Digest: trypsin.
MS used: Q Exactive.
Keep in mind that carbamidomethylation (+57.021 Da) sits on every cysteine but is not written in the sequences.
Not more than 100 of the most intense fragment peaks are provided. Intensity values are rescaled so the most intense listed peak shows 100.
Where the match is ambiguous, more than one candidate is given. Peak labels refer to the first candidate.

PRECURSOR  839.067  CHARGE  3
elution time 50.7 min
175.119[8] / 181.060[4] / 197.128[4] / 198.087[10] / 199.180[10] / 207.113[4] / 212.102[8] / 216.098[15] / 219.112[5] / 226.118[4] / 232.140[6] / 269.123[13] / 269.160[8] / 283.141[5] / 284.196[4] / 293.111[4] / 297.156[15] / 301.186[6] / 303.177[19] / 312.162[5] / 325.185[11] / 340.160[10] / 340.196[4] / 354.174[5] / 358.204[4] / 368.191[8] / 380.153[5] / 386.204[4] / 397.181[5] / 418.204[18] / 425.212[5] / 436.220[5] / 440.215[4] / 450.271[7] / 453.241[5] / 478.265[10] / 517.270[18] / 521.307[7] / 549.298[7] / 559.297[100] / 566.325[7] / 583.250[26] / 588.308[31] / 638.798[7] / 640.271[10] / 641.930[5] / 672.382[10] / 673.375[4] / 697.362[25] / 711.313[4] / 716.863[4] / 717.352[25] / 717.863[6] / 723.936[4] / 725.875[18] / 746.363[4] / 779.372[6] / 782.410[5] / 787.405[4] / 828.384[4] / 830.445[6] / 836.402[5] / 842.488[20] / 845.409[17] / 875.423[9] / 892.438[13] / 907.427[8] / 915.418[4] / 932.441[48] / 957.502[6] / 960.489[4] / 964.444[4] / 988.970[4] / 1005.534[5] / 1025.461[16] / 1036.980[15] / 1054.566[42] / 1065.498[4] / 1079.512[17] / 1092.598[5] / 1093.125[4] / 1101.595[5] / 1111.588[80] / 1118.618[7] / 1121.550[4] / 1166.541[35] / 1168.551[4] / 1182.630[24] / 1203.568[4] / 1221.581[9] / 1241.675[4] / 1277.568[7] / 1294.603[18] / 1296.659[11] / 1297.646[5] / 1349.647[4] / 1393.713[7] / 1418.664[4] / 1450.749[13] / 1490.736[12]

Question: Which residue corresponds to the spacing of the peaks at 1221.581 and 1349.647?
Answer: Spacing 128.066 -> glutamine (Q), residue mass 128.059.

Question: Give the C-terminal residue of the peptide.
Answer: The residue is arginine (R).

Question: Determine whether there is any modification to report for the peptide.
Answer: No.

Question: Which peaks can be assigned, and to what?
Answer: y1 +R = 175.12 | y2 +G = 232.14 | y3 +A = 303.18 | y4 +D = 418.20 | y5 +V = 517.27 | y6 +A = 588.31 | y7 +E = 717.35 | y8 +Q = 845.41 | y9 +S = 932.44 | y10 +F = 1079.51 | y11 +S = 1166.54 | y12 +Q = 1294.60 | y19^2+ = 1036.98 | y20^2+ +G = 1065.50 | b3 +GAS = 216.10 | b5 +VA = 386.20 | b11 = 1025.46 | b13 +PV = 1221.58 | b14 +Q = 1349.65 | y8-NH3 = 828.38 | y9-NH3 = 915.42 | y12-NH3 = 1277.57 | y12-H2O^2+ = 638.80 | b3-H2O = 198.09 | b4-H2O = 297.16 | b5-H2O = 368.19 | b6-H2O = 425.21 | b10-H2O = 892.44 | b13-H2O = 1203.57 | b15-H2O = 1418.66 | int AGP = 226.12 | int PVQ = 325.19 | int DPVQ = 440.22 | int PPSWD = 583.25

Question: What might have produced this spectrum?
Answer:
1. GASVAGPPSWDPVQSFSQEAVDAGR: 99%

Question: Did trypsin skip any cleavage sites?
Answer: It has none.